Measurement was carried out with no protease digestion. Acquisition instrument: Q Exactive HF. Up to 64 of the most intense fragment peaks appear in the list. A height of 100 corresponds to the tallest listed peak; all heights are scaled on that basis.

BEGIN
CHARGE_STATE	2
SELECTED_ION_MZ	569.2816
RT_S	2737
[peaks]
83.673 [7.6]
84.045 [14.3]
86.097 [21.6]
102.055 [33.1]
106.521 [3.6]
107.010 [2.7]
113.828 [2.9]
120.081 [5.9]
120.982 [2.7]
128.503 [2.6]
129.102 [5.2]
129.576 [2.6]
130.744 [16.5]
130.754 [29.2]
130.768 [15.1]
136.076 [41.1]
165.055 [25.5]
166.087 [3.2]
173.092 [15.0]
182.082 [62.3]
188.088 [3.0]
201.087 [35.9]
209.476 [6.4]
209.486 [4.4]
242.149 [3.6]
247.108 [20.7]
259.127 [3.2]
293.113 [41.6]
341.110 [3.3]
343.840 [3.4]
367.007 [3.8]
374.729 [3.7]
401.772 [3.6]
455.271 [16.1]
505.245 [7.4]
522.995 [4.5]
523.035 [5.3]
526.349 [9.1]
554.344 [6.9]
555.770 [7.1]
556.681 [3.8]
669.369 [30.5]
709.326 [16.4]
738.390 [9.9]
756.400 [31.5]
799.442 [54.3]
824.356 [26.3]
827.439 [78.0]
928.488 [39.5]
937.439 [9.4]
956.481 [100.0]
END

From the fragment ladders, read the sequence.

Precursor record: m/z 569.2816 | charge 2+ | neutral mass 1136.549 Da.

The b ions, taken from the N-terminus, build up from a proton (1.007):
b? 455.271: +454.264 = an unread stretch
b? 554.344: +99.073 = V
b? 669.369: +115.025 = D
b? 756.400: +87.031 = S
b? 827.439: +71.039 = A
b? 956.481: +129.042 = E
Interval from the last b ion to the full peptide (MH+ less H2O): 163.06 = Y

So far the sequence reads <454.264>VDSAEY, with masses in place of the unread parts.

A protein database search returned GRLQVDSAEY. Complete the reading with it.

- GRLQ: calculated 454.265, observed 454.264
Whole peptide: calculated 1136.546 Da, measured 1136.549.

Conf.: 99%
Fragment ions:
m/z 84.05: imm. E-H2O
m/z 86.10: imm. L/I
m/z 102.06: imm. E
m/z 136.08: imm. Y
m/z 173.09: AE-CO internal
m/z 182.08: y_1
m/z 201.09: AE internal
m/z 242.15: LQ internal
m/z 293.11: y_2-H2O
m/z 455.27: b_4
m/z 526.35: a_5
m/z 554.34: b_5
m/z 669.37: b_6
m/z 738.39: b_7-H2O
m/z 756.40: b_7
m/z 799.44: a_8
m/z 827.44: b_8
m/z 928.49: a_9
m/z 956.48: b_9